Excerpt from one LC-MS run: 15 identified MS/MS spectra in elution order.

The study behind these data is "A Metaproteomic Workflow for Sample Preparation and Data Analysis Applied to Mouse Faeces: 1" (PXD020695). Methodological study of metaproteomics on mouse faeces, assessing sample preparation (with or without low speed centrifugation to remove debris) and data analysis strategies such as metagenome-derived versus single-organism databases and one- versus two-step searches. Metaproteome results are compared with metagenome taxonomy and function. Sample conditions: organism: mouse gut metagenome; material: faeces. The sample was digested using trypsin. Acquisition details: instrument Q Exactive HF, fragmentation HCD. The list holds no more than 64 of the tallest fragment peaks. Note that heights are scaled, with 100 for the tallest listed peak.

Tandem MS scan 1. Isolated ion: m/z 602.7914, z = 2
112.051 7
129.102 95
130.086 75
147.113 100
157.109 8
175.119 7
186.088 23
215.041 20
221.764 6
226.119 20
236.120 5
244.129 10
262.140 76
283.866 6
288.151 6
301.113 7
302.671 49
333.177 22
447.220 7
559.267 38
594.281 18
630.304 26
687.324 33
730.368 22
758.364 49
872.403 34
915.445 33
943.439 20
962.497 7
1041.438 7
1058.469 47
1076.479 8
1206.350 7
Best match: RMAAEAGANADK - 0.99
Modified residues: none; Observed mass: 1203.568 Da
Peaks accounted for: y1 at 147.113; y1-H2O at 129.102; y2 at 262.140; y1-NH3 at 130.086; b8 at 758.364; b11 at 1058.469; b5 at 559.267; b9 at 872.403; a10 at 915.445; b7 at 687.324; b6 at 630.304; internal AN at 186.088; a8 at 730.368; y3 at 333.177; b10 at 943.439; parent-NH3++ at 594.281; y2-H2O at 244.129; internal NAD at 301.113; b11-NH3 at 1041.438; y4 at 447.220; b2 at 288.151

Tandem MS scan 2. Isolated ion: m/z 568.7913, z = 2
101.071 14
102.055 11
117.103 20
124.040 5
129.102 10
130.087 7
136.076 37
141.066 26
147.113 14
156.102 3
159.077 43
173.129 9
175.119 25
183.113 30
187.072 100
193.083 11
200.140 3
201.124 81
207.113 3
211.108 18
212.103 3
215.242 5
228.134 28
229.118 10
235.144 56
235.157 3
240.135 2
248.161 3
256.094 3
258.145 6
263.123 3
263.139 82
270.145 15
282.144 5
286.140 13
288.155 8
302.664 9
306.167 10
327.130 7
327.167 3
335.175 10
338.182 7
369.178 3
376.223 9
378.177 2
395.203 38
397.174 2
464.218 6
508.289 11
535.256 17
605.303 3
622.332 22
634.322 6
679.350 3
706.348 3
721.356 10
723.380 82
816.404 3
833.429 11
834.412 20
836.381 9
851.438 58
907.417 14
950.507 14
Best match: GEVQTNLGYR - 0.99
Modified residues: none; Observed mass: 1135.568 Da
Peaks accounted for: b2 at 187.072; y6 at 723.380; internal EV-CO at 201.124; y7 at 851.438; a2 at 159.077; y3 at 395.203; imm. Y at 136.076; internal VQ at 228.134; y1 at 175.119; y5 at 622.332; y7-NH3 at 834.412; internal EV-H2O at 211.108; y8 at 950.507; imm. Q at 101.071; b3 at 286.140; y4 at 508.289; imm. E at 102.055; y7-H2O at 833.429; internal EV at 229.118; y2 at 338.182; a3 at 258.145; internal VQ-CO at 200.140; y5-NH3 at 605.303; y6-NH3 at 706.348; b4-NH3 at 397.174; y3-NH3 at 378.177

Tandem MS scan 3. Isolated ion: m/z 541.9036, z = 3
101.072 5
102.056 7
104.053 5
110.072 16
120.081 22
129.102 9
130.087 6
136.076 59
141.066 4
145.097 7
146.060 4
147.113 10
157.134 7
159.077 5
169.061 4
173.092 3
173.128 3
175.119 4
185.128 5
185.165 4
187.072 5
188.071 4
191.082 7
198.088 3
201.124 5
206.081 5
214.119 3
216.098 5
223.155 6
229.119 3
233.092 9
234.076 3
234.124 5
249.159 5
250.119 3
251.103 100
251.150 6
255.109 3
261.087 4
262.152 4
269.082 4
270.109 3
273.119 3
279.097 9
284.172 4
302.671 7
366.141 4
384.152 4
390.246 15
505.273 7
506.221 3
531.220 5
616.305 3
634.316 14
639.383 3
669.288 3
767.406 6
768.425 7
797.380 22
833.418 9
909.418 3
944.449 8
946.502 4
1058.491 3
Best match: DYEGTNFYEDSRK - 0.99
Modified residues: none; Observed mass: 1622.689 Da
Peaks accounted for: a2 at 251.103; imm. Y at 136.076; y6 at 797.380; imm. F at 120.081; y3 at 390.246; y5 at 634.316; y1 at 147.113; b2 at 279.097; y1-H2O at 129.102; y7 at 944.449; imm. E at 102.056; y4 at 505.273; y1-NH3 at 130.087; internal GT at 159.077; internal EG at 187.072; internal TN at 216.098; internal EG-H2O at 169.061; b2-H2O at 261.087; internal GT-H2O at 141.066; internal GTN at 273.119; y8 at 1058.491; internal GTN-H2O at 255.109; internal TN-H2O at 198.088; y5-H2O at 616.305

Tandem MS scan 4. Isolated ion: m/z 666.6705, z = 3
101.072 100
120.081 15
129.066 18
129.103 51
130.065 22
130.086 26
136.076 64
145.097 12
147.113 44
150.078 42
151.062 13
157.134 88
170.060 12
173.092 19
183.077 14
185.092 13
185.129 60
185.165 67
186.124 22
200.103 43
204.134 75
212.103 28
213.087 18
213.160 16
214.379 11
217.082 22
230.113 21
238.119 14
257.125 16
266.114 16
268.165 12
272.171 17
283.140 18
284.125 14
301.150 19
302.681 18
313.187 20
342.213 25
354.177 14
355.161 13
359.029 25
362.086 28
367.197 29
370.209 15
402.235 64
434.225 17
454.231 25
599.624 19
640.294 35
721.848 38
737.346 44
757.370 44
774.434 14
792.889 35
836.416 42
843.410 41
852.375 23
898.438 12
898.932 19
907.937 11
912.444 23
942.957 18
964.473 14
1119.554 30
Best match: IAQTAAGYTLRPDGESYGK - 0.99
Modified residues: none; Observed mass: 1996.990 Da
Peaks accounted for: imm. Q at 101.072; a2 at 157.134; y2 at 204.134; imm. Y at 136.076; b2 at 185.129; y1-H2O at 129.103; y1 at 147.113; y14++ at 757.370; internal AAG at 200.103; y16++ at 843.410; y13++ at 721.848; y15++ at 792.889; y6 at 640.294; y3 at 367.197; y1-NH3 at 130.086; y4 at 454.231; y8 at 852.375; y2-H2O at 186.124; b3 at 313.187; internal AQT at 301.150; y17-NH3++ at 898.932; internal AQT-H2O at 283.140; y18++ at 942.957; y17-H2O++ at 898.438

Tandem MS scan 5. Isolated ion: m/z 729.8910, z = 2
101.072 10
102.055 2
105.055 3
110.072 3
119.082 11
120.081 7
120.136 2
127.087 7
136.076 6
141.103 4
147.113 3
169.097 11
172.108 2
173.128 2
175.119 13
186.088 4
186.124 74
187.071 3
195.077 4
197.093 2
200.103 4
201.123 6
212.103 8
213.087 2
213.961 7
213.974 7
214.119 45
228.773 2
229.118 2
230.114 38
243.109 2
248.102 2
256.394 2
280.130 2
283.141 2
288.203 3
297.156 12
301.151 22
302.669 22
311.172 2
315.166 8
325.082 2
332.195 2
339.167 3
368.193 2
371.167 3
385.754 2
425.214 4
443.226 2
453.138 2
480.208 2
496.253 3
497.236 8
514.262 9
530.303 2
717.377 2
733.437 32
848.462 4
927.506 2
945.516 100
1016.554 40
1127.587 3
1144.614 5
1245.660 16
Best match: NVTQAPDGQFLLR - 0.99
Modified residues: none; Observed mass: 1457.767 Da
Peaks accounted for: y8 at 945.516; a2 at 186.124; b2 at 214.119; y9 at 1016.554; internal TQ at 230.114; y6 at 733.437; internal TQA at 301.151; y11 at 1245.660; y1 at 175.119; b3-H2O at 297.156; internal AP at 169.097; imm. Q at 101.072; b5 at 514.262; b5-NH3 at 497.236; b3 at 315.166; internal TQ-H2O at 212.103; imm. F at 120.081; internal VT at 201.123; y10 at 1144.614; internal QA at 200.103; internal GQ at 186.088; b4-H2O at 425.214; internal AP-CO at 141.103; y7 at 848.462; y10-NH3 at 1127.587; y2 at 288.203; b5-H2O at 496.253; b4 at 443.226; internal TQA-H2O at 283.141; y8-H2O at 927.506; b2-NH3 at 197.093; internal QA-CO at 172.108; internal PD at 213.087; internal VT-CO at 173.128

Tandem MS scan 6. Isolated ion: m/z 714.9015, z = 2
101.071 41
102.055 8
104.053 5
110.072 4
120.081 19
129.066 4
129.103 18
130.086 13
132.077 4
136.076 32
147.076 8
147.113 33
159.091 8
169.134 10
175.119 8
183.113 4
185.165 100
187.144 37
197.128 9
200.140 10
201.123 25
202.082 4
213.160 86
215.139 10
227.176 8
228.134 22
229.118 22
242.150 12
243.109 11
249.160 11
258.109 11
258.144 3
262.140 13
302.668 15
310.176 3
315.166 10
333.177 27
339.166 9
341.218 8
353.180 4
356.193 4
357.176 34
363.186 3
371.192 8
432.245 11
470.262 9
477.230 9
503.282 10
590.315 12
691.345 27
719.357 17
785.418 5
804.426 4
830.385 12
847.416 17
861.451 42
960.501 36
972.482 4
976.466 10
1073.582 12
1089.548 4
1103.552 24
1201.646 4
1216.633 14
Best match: IVINQGLGMAVADK - 0.99
Modified residues: none; Observed mass: 1427.788 Da
Peaks accounted for: a2 at 185.165; b2 at 213.160; y9 at 861.451; imm. Q at 101.071; internal AVAD at 357.176; y1 at 147.113; y3 at 333.177; y7 at 691.345; y11 at 1103.552; internal IN at 228.134; y1-H2O at 129.103; y12 at 1216.633; y1-NH3 at 130.086; y2 at 262.140; internal AVA at 242.150; internal NQ at 243.109; y4 at 432.245; y3-H2O at 315.166; internal IN-CO at 200.140; y5 at 503.282; imm. M at 104.053; y10-NH3 at 972.482; internal INQ at 356.193; y8 at 804.426

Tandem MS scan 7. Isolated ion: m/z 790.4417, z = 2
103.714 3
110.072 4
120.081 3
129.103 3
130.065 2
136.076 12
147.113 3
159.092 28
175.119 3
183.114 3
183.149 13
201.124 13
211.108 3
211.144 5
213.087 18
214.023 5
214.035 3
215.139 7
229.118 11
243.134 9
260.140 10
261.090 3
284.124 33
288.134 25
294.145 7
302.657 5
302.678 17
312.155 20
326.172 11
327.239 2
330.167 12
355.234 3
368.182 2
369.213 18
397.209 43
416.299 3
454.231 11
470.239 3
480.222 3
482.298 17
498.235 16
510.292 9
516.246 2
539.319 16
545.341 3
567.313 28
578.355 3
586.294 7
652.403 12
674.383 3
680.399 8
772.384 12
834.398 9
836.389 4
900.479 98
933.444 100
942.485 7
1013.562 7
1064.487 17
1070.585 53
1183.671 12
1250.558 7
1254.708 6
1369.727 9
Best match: LPDAIGIPEEELRK - 0.99
Modified residues: none; Observed mass: 1578.869 Da
Peaks accounted for: y7 at 900.479; y9 at 1070.585; b4 at 397.209; internal PDA at 284.124; b6 at 567.313; a4 at 369.213; a5 at 482.298; a6 at 539.319; a2 at 183.149; y10 at 1183.671; a7 at 652.403; b3 at 326.172; internal PDAIG at 454.231; b5 at 510.292; y12 at 1369.727; b7 at 680.399; y8 at 1013.562; y11 at 1254.708; b2 at 211.144; internal AIGI at 355.234; y3 at 416.299; y5 at 674.383; y1 at 147.113; y4 at 545.341; y1-H2O at 129.103

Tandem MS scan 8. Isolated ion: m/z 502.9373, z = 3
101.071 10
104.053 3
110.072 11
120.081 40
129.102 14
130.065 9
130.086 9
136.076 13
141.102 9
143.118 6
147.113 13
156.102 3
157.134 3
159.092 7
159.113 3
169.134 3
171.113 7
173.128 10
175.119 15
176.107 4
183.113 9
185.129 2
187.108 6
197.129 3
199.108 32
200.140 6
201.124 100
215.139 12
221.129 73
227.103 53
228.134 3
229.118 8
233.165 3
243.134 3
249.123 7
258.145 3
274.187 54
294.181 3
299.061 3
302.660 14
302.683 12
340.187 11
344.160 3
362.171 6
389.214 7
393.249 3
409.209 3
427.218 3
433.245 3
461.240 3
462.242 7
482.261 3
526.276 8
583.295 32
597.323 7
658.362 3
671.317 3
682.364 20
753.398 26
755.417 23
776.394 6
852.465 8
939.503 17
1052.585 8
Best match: DLPEISVAVGHDVR - 0.99
Modified residues: none; Observed mass: 1505.790 Da
Peaks accounted for: a2 at 201.124; y2 at 274.187; y5 at 583.295; y7 at 753.398; y6 at 682.364; y9 at 939.503; y1 at 175.119; internal LPE at 340.187; imm. H at 110.072; b2 at 229.118; y8 at 852.465; y10 at 1052.585; y4 at 526.276; y3 at 389.214; internal PEISVA at 597.323; internal SVA at 258.145; internal PEIS at 427.218; internal AVG at 228.134

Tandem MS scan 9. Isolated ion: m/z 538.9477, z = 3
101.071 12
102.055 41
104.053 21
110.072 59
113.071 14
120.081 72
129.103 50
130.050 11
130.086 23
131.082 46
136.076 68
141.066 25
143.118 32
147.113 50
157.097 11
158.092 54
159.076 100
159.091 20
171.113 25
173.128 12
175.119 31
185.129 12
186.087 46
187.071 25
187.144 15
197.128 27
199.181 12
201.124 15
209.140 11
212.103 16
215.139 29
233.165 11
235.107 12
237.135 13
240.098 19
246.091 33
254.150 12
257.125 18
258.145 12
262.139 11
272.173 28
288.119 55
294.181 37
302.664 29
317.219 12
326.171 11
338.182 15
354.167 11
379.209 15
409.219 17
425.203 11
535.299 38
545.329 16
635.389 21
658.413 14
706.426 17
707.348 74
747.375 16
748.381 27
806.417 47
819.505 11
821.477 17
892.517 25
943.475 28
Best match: TGEIASIHVGDGVFGR - 0.99
Modified residues: none; Observed mass: 1613.821 Da
Peaks accounted for: b2 at 159.076; y7 at 707.348; imm. F at 120.081; imm. H at 110.072; b3 at 288.119; y1-NH3 at 158.092; y8 at 806.417; a2 at 131.082; imm. E at 102.055; y5 at 535.299; y1 at 175.119; y9 at 943.475; y15-H2O++ at 748.381; b2-H2O at 141.066; internal ASIH at 409.219; y3 at 379.209; internal SIH at 338.182

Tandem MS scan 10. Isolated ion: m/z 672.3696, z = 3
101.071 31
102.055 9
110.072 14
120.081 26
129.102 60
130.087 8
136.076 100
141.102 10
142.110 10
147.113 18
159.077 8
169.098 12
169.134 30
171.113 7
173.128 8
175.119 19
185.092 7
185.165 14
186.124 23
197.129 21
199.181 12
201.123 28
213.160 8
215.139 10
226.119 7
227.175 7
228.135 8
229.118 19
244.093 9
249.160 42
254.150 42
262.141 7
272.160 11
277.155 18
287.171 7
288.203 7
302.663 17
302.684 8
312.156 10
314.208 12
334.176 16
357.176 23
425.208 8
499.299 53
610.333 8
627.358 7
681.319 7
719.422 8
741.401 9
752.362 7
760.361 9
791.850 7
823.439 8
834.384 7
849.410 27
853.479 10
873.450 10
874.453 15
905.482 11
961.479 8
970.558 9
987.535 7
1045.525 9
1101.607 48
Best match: KTENLLATVPVPAGTNFDK - 0.90
Modified residues: none; Observed mass: 2014.087 Da
Peaks accounted for: y1-H2O at 129.102; y8 at 849.410; imm. F at 120.081; y1 at 147.113; b8-H2O at 853.479; b9 at 970.558; imm. E at 102.055; y10 at 1045.525; y1-NH3 at 130.087; y8++ at 425.208; y6 at 681.319; y7 at 752.362; y2 at 262.141

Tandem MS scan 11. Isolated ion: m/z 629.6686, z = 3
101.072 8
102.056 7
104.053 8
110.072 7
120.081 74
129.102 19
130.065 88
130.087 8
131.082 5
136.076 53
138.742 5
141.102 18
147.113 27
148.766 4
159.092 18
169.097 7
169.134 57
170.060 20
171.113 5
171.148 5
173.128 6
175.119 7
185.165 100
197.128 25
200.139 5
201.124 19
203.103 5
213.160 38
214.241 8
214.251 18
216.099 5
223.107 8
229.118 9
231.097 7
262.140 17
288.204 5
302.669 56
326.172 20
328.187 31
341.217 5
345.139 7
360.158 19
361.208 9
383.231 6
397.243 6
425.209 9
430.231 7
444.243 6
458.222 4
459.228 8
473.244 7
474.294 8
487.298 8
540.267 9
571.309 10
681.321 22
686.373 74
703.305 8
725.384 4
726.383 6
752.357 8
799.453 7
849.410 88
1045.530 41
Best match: TENLLATVPVPAGTNFDK - 0.99
Modified residues: none; Observed mass: 1885.984 Da
Peaks accounted for: y8 at 849.410; imm. F at 120.081; y10 at 1045.530; y1 at 147.113; y6 at 681.321; y1-H2O at 129.102; y2 at 262.140; b5 at 571.309; y8++ at 425.209; y1-NH3 at 130.087; y7 at 752.357; imm. E at 102.056; b3 at 345.139; b2 at 231.097; a4 at 430.231; internal TVPV at 397.243; a2 at 203.103; internal NLL at 341.217; b7-H2O at 725.384; b4 at 458.222

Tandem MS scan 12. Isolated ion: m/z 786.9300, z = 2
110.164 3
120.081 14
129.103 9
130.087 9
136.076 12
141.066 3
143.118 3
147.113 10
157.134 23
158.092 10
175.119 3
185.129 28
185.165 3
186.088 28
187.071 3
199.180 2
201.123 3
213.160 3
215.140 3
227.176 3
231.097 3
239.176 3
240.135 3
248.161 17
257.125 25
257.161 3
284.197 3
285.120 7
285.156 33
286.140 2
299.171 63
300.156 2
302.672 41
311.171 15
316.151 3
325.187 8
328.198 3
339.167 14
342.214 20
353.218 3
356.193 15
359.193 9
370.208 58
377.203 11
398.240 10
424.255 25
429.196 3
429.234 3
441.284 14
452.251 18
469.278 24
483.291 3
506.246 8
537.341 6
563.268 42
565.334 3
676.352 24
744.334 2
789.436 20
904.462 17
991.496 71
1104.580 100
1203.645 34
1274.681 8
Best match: LANAVLSDILGEETK - 0.99
Modified residues: none; Observed mass: 1571.845 Da
Peaks accounted for: y10 at 1104.580; y9 at 991.496; b3 at 299.171; b4 at 370.208; y5 at 563.268; y11 at 1203.645; internal NAV at 285.156; b2 at 185.129; internal AN at 186.088; internal ANA at 257.125; b5 at 469.278; y6 at 676.352; a2 at 157.134; a4 at 342.214; y7 at 789.436; b5-NH3 at 452.251; y2 at 248.161; y8 at 904.462; internal ANAV at 356.193; a5 at 441.284; y3 at 377.203; y1 at 147.113; internal AN-CO at 158.092; internal NAVL at 398.240; y3-H2O at 359.193; y1-H2O at 129.103; y1-NH3 at 130.087; y12 at 1274.681; y4 at 506.246; internal LSD at 316.151; internal LSDI at 429.234; internal IL at 227.176; internal LS at 201.123; internal AVL at 284.197; internal VL-CO at 185.165; b6-NH3 at 565.334; internal LGEE at 429.196; internal GE at 187.071; internal VL at 213.160; internal ET at 231.097; internal IL-CO at 199.180; internal LGE at 300.156

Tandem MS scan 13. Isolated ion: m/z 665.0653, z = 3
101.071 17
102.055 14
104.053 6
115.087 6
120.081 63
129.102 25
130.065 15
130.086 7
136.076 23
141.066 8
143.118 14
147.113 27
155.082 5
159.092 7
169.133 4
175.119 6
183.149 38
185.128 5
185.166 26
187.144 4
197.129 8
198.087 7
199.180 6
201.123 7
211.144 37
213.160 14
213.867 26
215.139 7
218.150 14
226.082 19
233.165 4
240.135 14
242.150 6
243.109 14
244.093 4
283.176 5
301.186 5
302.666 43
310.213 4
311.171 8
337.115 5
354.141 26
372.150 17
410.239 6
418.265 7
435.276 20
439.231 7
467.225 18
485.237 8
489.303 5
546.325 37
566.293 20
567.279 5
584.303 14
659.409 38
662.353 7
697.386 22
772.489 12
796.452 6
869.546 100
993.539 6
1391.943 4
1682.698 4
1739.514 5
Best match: ENQIVIVGTGLPLIGASLAK - 0.99
Modified residues: none; Observed mass: 1992.174 Da
Peaks accounted for: y9 at 869.546; internal LP-CO at 183.149; y7 at 659.409; y6 at 546.325; internal LP at 211.144; y1 at 147.113; b3-H2O at 354.141; internal IV-CO at 185.166; y1-H2O at 129.102; b6 at 697.386; b5-H2O at 566.293; y9++ at 435.276; b2-H2O at 226.082; b4-H2O at 467.225; b3 at 372.150; imm. Q at 101.071; internal IV at 213.160; internal NQ at 243.109; a1 at 102.055; y2 at 218.150; b5 at 584.303; y8 at 772.489; b4 at 485.237; y2-NH3 at 201.123; y4 at 418.265; y1-NH3 at 130.086; internal QI at 242.150; b10-H2O at 993.539; b7 at 796.452; y5 at 489.303; internal LA at 185.128; b5-NH3 at 567.279; b2 at 244.093

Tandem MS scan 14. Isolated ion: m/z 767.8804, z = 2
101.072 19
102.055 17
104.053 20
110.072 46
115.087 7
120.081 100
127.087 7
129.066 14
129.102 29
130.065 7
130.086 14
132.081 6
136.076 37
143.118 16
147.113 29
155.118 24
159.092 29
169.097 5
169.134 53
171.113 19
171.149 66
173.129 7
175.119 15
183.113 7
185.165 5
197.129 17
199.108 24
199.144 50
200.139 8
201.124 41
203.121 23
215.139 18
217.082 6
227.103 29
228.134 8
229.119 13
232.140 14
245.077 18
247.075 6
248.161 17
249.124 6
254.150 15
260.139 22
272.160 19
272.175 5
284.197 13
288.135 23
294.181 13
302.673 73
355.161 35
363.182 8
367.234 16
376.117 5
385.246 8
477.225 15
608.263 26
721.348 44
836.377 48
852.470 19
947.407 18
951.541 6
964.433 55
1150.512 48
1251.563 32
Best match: LGITWQDLMNMGR - 0.99
Modified residues: none; Observed mass: 1533.746 Da
Peaks accounted for: y8 at 964.433; y9 at 1150.512; y7 at 836.377; y6 at 721.348; y10 at 1251.563; imm. W at 159.092; y5 at 608.263; imm. M at 104.053; internal GIT at 272.160; b2 at 171.113; imm. Q at 101.072; y8-NH3 at 947.407; a2 at 143.118; b4-H2O at 367.234; y4 at 477.225; y1 at 175.119; internal GIT-H2O at 254.150; y2 at 232.140; b3 at 284.197; y3 at 363.182; b4 at 385.246

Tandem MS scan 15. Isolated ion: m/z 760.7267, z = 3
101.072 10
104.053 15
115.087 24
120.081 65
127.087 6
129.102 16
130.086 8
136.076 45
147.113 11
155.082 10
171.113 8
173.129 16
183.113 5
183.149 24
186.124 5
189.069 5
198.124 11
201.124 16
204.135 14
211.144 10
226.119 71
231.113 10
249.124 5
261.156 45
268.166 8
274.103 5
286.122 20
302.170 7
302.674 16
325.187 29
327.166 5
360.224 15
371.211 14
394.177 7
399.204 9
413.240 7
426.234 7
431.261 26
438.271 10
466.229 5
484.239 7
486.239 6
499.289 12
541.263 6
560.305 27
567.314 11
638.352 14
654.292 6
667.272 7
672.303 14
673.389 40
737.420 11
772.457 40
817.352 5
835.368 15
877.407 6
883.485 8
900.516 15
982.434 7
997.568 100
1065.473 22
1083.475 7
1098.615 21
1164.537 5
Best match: MGPLSADYFTVTPQVLEAVGGK - 0.99
Modified residues: none; Observed mass: 2279.158 Da
Peaks accounted for: y10 at 997.568; internal PQ at 226.119; imm. F at 120.081; y3 at 261.156; imm. Y at 136.076; y8 at 772.457; y7 at 673.389; internal PQV at 325.187; y6 at 560.305; y5 at 431.261; internal PL-CO at 183.149; b10-H2O at 1065.473; y11 at 1098.615; b3 at 286.122; internal LS at 201.124; internal LS-CO at 173.129; y1-H2O at 129.102; imm. M at 104.053; y4 at 360.224; y9 at 900.516; b8 at 835.368; internal PQVLEA at 638.352; a4 at 371.211; b7 at 672.303; y2 at 204.135; y10++ at 499.289; y1 at 147.113; internal PQ-CO at 198.124; internal PQVLE at 567.314; internal PQVL at 438.271; internal PL at 211.144; internal FT-H2O at 231.113; internal GP at 155.082; imm. Q at 101.072; b4 at 399.204; y9-NH3 at 883.485; y1-NH3 at 130.086; internal GPL at 268.166; internal AV at 171.113; internal TVT at 302.170; internal PLSAD at 484.239; b9 at 982.434; internal VLEA at 413.240; internal VTPQ at 426.234; b10 at 1083.475; b5 at 486.239; b7-H2O at 654.292; internal GP-CO at 127.087; internal SAD at 274.103; b2 at 189.069; y2-H2O at 186.124; b11-H2O at 1164.537; internal FT at 249.124; internal LS-H2O at 183.113; b8-H2O at 817.352; internal TPQ at 327.166